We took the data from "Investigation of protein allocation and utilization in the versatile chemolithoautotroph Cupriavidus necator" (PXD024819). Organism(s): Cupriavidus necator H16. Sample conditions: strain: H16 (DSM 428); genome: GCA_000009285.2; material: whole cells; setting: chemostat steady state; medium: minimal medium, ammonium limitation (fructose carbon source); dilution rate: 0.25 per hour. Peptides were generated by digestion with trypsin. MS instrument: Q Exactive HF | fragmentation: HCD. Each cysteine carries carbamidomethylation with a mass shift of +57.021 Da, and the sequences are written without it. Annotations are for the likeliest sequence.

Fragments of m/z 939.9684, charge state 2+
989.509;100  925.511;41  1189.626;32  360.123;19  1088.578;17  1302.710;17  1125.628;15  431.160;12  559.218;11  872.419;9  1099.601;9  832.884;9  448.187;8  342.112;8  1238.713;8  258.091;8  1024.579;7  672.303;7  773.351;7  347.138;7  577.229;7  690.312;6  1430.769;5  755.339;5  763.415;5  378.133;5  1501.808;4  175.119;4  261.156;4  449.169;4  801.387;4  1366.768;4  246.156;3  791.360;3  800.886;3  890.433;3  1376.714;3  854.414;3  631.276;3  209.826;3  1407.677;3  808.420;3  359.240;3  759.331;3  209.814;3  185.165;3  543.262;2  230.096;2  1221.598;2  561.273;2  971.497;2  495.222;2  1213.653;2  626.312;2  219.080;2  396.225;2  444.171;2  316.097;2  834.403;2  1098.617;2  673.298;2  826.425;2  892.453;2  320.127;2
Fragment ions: 175.119 -> y1 | 219.080 -> int M[Oxidation]A | 246.156 -> y2 | 320.127 -> int TM[Oxidation]A | 347.138 -> int M[Oxidation]AQ | 359.240 -> y3 | 360.123 -> b3-H2O | 378.133 -> b3 | 431.160 -> b4-H2O | 448.187 -> int TM[Oxidation]AQ | 449.169 -> b4 | 559.218 -> b5-H2O | 577.229 -> b5 | 626.312 -> b6-CH4SO | 631.276 -> int PEGM[Oxidation]SI | 672.303 -> b6-H2O | 690.312 -> b6 | 763.415 -> y7 | 773.351 -> b7-H2O | 791.360 -> b7 | 872.419 -> b8-H2O | 890.433 -> b8 | 892.453 -> y8 | 925.511 -> y9-CH4SO | 971.497 -> y9-H2O | 989.509 -> y9 | 1024.579 -> y10-CH4SO | 1088.578 -> y10 | 1125.628 -> y11-CH4SO | 1189.626 -> y11 | 1238.713 -> y12-CH4SO | 1302.710 -> y12 | 1366.768 -> y13-CH4SO | 1430.769 -> y13 | 1501.808 -> y14
Peptide matches: {"ETM[Oxidation]AQLTVPEGM[Oxidation]SIIAR": "confident"}
Modifications: oxidation on M3 and oxidation on M12 | Chemical formula: C78H135N21O28S2 | Calculated mass: 1877.9227 Da | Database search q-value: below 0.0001 | Source protein: Ribonuclease E (cafA2, Q0K8K8) | Species: Cupriavidus necator | Measured neutral mass: 1877.922 Da | Residues whose order the peaks leave open: E1-M3, G11-I14